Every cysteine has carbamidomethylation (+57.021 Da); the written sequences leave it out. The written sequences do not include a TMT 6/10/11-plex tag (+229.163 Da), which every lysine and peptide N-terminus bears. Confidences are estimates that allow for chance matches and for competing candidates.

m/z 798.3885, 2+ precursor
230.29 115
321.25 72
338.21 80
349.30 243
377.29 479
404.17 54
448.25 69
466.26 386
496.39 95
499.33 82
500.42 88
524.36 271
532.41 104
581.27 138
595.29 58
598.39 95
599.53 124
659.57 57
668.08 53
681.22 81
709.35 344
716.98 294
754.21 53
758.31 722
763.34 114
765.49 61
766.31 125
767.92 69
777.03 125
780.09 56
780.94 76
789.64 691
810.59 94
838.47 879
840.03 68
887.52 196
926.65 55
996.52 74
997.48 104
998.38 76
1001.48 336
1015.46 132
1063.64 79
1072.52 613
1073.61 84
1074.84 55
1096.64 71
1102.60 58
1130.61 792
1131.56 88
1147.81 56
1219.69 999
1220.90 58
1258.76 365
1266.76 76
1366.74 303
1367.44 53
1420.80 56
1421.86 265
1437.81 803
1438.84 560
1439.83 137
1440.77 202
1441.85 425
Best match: FFGQEYEQYR, probability 99%
Modified residues: only the fixed ones
Elemental formula: C72[13C]4H103N16[15N]O21
Matched intensity: 63%
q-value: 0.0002
From protein: Protein-S-isoprenylcysteine O-methyltransferase (PAPYR_3838, A0ABQ8ULQ5)
Position in protein: 168-177
Species: Paratrimastix pyriformis
Neutral mass: 1594.762 Da
Order not shown by the fragments: none
Interpreted peaks:
230.29 115 unassigned
321.25 72 y2-NH3
338.21 80 y2
349.30 243 a1
377.29 479 b1
404.17 54 unassigned
448.25 69 y3-H2O
466.26 386 y3
496.39 95 a2
499.33 82 y7-H2O++
500.42 88 unassigned
524.36 271 b2
532.41 104 unassigned
581.27 138 b3
595.29 58 y4
598.39 95 unassigned
599.53 124 unassigned
659.57 57 unassigned
668.08 53 unassigned
681.22 81 unassigned
709.35 344 b4
716.98 294 unassigned
754.21 53 unassigned
758.31 722 y5
763.34 114 unassigned
765.49 61 unassigned
766.31 125 unassigned
767.92 69 unassigned
777.03 125 unassigned
780.09 56 unassigned
780.94 76 unassigned
789.64 691 precursor-H2O++
810.59 94 unassigned
838.47 879 b5
840.03 68 unassigned
887.52 196 y6
926.65 55 unassigned
996.52 74 unassigned
997.48 104 y7-H2O
998.38 76 unassigned
1001.48 336 b6
1015.46 132 y7
1063.64 79 unassigned
1072.52 613 y8
1073.61 84 y8 isotope
1074.84 55 unassigned
1096.64 71 unassigned
1102.60 58 a7
1130.61 792 b7
1131.56 88 b7 isotope
1147.81 56 unassigned
1219.69 999 y9
1220.90 58 unassigned
1258.76 365 b8
1266.76 76 unassigned
1366.74 303 unassigned
1367.44 53 unassigned
1420.80 56 unassigned
1421.86 265 b9
1437.81 803 unassigned
1438.84 560 unassigned
1439.83 137 unassigned
1440.77 202 unassigned
1441.85 425 unassigned

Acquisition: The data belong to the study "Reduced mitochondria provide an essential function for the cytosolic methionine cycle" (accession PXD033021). Species of origin: Paratrimastix pyriformis. The sample: material: cells; tmt channels: differential centrifugation subcellular fractions (LOPIT). The digestion used trypsin. Precursors were fragmented using CID; instrument: Orbitrap Fusion. Fragment masses are of low resolution, good to about 0.5 m/z.